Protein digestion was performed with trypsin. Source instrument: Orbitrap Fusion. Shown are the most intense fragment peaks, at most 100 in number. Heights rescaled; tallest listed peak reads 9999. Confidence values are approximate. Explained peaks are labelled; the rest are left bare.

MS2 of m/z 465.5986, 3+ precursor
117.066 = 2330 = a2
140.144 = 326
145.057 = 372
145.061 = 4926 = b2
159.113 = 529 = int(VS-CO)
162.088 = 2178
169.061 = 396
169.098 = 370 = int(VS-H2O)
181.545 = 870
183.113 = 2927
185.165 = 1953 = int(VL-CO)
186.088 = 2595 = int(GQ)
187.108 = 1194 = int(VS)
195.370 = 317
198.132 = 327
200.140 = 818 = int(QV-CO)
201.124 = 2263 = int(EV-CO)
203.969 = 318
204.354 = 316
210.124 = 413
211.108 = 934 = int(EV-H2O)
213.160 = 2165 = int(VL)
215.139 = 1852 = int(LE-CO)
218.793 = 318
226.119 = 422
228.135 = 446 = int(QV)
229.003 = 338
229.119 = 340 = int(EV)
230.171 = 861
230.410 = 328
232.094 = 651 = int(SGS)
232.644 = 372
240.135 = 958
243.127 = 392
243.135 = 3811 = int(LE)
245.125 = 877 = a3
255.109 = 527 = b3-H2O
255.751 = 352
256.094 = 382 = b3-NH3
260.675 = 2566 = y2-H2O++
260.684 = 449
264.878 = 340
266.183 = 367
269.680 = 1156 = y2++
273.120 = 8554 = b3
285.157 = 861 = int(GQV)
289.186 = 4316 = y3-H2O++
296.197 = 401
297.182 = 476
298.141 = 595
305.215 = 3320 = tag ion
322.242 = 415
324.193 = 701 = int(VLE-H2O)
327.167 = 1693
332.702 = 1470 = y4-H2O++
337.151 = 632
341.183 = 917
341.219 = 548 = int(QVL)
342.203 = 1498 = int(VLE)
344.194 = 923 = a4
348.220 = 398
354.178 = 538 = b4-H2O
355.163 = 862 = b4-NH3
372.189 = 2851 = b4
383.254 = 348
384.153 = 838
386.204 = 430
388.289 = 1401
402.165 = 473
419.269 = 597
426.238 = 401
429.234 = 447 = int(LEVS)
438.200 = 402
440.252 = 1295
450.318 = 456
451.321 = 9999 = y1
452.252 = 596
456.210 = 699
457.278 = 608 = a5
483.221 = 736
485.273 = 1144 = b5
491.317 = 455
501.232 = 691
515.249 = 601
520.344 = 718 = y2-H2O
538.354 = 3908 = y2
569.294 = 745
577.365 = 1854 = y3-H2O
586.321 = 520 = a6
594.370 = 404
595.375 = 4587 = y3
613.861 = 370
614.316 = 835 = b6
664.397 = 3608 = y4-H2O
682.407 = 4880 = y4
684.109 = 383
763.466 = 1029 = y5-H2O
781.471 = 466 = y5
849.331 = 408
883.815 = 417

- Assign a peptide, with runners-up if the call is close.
  SGQVLEVSGSK(tmtpro)
Probability correct: 0.99
Also possible: nothing close

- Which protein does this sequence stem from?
  V-type proton ATPase subunit B, brain isoform (Atp6v1b2, P62814), residues 83 to 93.

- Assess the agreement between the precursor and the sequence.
  The calculated m/z is 465.5985, so the error is +0.2 ppm.

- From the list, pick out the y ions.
  y1, y2, y3, y4 and y5.